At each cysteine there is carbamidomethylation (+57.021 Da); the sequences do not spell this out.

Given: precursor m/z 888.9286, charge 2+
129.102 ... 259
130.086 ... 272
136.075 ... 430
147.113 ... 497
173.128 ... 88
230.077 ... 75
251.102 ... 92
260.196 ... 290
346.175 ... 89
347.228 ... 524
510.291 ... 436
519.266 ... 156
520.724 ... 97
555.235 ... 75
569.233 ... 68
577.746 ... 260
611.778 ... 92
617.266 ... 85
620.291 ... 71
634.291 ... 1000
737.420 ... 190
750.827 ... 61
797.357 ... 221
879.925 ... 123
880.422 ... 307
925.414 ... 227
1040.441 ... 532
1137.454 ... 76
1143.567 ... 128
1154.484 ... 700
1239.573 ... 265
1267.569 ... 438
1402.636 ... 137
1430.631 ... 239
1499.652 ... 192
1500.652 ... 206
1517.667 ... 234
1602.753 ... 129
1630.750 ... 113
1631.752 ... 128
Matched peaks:
147.113 y(1) +K
260.196 y(2) +I
347.228 y(3) +S
510.291 y(4) +Y
737.420 y(6) +NI
1143.567 y(9) +YQD
519.266 b(4)
634.291 b(5) +D
797.357 b(6) +Y
925.414 b(7) +Q
1040.441 b(8) +D
520.724 b(8) 2+
1154.484 b(9) +N
577.746 b(9) 2+
1267.569 b(10) +I
1430.631 b(11) +Y
1517.667 b(12) +S
1630.750 b(13) +I
129.102 y(1)-H2O
130.086 y(1)-NH3
1602.753 y(13)-H2O
617.266 b(5)-NH3
1137.454 b(9)-NH3
569.233 b(9)-NH3 2+
1499.652 b(12)-H2O
750.827 b(12)-NH3 2+
1239.573 a(10)
1402.636 a(11)
879.925 p-H2O 2+
880.422 p-NH3 2+
230.077 DN internal
251.102 YS internal
136.075 imm(Y)
1500.652 b(12)-H2O iso1
1631.752 b(13) iso1
Leading candidate: RSFQDYQDNIYSIK (confidence 99%)
Chemical formula: C79H117N21O26
Monoisotopic mass: 1775.8479 Da
Error: -2.9 ppm
Matched intensity: 96%
Bonds covered: 10 of 13
Protein: Putative lipoprotein (PBR_0668, D8DZR1)
Protein's organism: Segatella baroniae
Order not shown by the fragments: R1-Q4

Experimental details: Origin (species): Segatella baroniae B14. Conditions of this sample: strain: B14; material: cells; medium: M2-B. Digestion enzyme: trypsin. Acquisition details: instrument Q Exactive HF, fragmentation HCD.